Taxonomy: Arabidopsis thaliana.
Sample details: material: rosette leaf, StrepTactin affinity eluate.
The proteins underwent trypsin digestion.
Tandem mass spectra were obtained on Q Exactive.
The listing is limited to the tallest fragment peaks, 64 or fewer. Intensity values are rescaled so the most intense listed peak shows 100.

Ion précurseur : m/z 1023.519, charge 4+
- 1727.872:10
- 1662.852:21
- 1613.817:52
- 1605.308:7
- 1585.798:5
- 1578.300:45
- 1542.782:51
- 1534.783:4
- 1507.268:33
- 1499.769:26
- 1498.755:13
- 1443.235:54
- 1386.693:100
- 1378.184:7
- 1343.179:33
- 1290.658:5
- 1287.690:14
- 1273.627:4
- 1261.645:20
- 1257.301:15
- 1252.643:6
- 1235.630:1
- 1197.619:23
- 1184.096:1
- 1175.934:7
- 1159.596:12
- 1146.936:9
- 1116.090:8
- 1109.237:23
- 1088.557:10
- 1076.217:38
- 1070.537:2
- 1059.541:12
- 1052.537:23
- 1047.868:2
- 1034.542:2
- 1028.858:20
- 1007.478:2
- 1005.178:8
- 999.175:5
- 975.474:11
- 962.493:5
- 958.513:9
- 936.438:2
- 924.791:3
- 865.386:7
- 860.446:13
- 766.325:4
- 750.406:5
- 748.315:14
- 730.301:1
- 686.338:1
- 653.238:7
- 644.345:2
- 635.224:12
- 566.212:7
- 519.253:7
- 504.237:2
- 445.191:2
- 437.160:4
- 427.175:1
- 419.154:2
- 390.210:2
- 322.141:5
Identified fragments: 390.210 = y4, 519.253 = y5, 860.446 = y8, 975.474 = y9, 1088.557 = y10, 1159.596 = y11, 1287.690 = y12, 644.345 = y12^2, 1499.769 = y14, 958.513 = y17^2, 1059.541 = y19^2, 1116.090 = y20^2, 1197.619 = y21^2, 1261.645 = y22^2, 1343.179 = y23^2, 1386.693 = y24^2, 924.791 = y24^3, 1443.235 = y25^2, 962.493 = y25^3, 1507.268 = y26^2, 1005.178 = y26^3, 1542.782 = y27^2, 1028.858 = y27^3, 1578.300 = y28^2, 1052.537 = y28^3, 1613.817 = y29^2, 1076.217 = y29^3, 1109.237 = y30^3, 1146.936 = y31^3, 1175.934 = y32^3, 1257.301 = y34^3, 322.141 = b2, 566.212 = b4, 653.238 = b5, 766.325 = b6, 865.386 = b7, 936.438 = b8, 1070.537 = y10-H2O, 1252.643 = y22-H2O^2, 1378.184 = y24-NH3^2, 1498.755 = y26-NH3^2, 1605.308 = y29-NH3^2, 419.154 = b3-H2O, 635.224 = b5-H2O, 748.315 = b6-H2O, 445.191 = DESL internal
Best candidate: (cam)-YTDESLVAAAQLSYQYISDRFLPDKAIDLIDEAGSR (40%)